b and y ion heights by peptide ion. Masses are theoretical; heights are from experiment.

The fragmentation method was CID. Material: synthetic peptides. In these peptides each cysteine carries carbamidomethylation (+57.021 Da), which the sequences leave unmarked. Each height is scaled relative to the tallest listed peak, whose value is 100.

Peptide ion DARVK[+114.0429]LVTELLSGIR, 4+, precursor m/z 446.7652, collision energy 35
(620.3564;100) "b10^2"
(432.2565;96) "y4"
(563.8144;38) "b9^2"
(343.1725;36) "b3"
(480.6121;36) "b12^3"
(413.9067;33) "b10^3"
(345.2245;25) "y3"
(676.8984;20) "b11^2"
(399.2350;15) "b6^2"
(216.6319;14) "y4^2"
(273.1739;12) "y5^2"
(545.3406;12) "y5"
(533.3298;6) "y13^3"
(288.2030;5) "y2"
(329.7159;5) "y6^2"
(550.8373;5) "y10^2"
(333.1978;4) "b8^3"
(376.2120;4) "b9^3"
(494.2953;4) "y9^2"
(451.6014;3) "b11^3"
(499.2931;3) "b8^2"
(684.3787;3) "b5"
(175.1190;2) "y1"
(187.0713;2) "b2"
(658.4246;2) "y6"
(173.1159;1) "y3^2"
(394.2372;1) "y7^2"
(537.3139;1) "b14^3"
(557.0089;1) "y14^3"

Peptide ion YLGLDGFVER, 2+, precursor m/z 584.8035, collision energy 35
(892.4523;100) "y8"
(722.3468;43) "y6"
(277.1547;26) "b2"
(607.3198;23) "y5"
(562.2871;19) "b5"
(334.1761;16) "b3"
(447.2602;9) "b4"
(403.2299;7) "y3"
(835.4308;6) "y7"
(503.2718;5) "y9^2"
(550.2984;4) "y4"
(304.1616;3) "y2"
(1005.5364;3) "y9"
(766.3770;2) "b7"
(994.4880;2) "b9"
(865.4454;1) "b8"

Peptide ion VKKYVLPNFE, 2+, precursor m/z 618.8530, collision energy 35
(731.4814;100) "b6"
(506.2245;96) "y4"
(545.3264;43) "b9^2"
(1009.5353;24) "y8"
(519.3289;15) "b4"
(505.2713;13) "y8^2"
(942.5771;11) "b8"
(569.3188;10) "y9^2"
(471.7922;9) "b8^2"
(295.1288;8) "y2"
(881.4404;7) "y7"
(228.1707;5) "b2"
(828.5342;5) "b7"
(356.2656;3) "b3"
(409.1718;3) "y3"
(1089.6455;3) "b9"
(414.7707;2) "b7^2"
(718.3770;2) "y6"